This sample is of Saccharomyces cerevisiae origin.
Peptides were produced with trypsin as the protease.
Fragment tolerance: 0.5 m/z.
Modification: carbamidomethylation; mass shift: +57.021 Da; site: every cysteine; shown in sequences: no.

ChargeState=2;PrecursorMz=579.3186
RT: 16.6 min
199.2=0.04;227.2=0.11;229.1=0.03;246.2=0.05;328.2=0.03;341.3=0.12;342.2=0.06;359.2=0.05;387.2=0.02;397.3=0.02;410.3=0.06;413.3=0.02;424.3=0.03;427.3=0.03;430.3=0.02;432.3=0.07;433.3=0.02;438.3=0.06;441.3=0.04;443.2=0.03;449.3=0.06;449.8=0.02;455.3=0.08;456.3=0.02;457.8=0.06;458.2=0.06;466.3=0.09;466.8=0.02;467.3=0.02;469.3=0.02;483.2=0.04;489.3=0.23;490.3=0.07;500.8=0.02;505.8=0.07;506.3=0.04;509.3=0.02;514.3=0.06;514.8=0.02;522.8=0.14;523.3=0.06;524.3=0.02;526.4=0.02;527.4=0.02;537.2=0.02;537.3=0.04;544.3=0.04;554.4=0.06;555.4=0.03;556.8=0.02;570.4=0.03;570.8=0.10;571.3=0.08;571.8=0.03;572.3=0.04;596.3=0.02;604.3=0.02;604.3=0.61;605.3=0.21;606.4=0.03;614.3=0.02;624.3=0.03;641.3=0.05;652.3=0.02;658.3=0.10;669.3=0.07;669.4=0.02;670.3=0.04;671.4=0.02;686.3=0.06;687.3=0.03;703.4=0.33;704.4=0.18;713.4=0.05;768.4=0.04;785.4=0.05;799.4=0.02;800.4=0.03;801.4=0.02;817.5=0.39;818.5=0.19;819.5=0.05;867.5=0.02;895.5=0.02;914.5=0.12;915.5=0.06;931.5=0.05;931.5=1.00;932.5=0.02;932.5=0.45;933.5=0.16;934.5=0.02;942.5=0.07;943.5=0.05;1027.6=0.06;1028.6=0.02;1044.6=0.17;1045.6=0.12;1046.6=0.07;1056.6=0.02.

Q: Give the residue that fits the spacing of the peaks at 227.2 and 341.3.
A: The peaks are 114.1 apart, matching asparagine (N) with residue mass 114.0.

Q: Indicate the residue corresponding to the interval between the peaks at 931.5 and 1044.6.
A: The residue matching the gap of 113.1 is leucine or isoleucine (L/I), residue mass 113.1.

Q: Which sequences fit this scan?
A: ILNNVDGWVK, probability 99%

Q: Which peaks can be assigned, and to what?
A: 199.2 [a2] | 227.2 [b2] | 246.2 [y2] | 341.3 [b3] | 427.3 [a4] | 432.3 [y3] | 433.3 [y3 13C] | 438.3 [b4-17] | 455.3 [b4] | 456.3 [b4 13C] | 466.3 [y8^2] | 489.3 [y4] | 490.3 [y4 13C] | 522.8 [y9^2] | 526.4 [a5] | 537.3 [b5-17] | 554.4 [b5] | 604.3 [y5] | 605.3 [y5 13C] | 669.3 [b6] | 703.4 [y6] | 704.4 [y6 13C] | 799.4 [y7-18] | 800.4 [y7-17] | 817.5 [y7] | 818.5 [y7 13C] | 895.5 [b8-17] | 914.5 [y8-17] | 915.5 [y8-17 13C] | 931.5 [y8] | 932.5 [y8 13C] | 1027.6 [y9-17] | 1028.6 [y9-17 13C] | 1044.6 [y9] | 1045.6 [y9 13C]

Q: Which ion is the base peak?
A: m/z 931.5 is identified as y8, representing the last 8 residues (NNVDGWVK), charge 1+.

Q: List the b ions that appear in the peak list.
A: b2, b3, b4, b5 and b6.

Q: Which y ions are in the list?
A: y2, y3, y4, y5, y6, y7, y8 and y9.